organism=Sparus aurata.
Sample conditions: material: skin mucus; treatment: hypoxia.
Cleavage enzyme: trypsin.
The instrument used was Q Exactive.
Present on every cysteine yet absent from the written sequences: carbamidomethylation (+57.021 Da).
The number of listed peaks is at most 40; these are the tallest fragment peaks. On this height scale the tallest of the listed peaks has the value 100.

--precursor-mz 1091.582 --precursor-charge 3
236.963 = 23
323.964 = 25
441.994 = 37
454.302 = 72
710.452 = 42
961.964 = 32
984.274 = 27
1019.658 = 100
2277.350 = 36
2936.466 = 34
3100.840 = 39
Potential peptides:
  QLFVEGSPAPSAAPAAQDQGMSIPVIGAKPPIK [possible, 60%]
Measured neutral mass: 3271.724 Da
Peak annotations: 454.302 y4, 710.452 y7, 1019.658 y10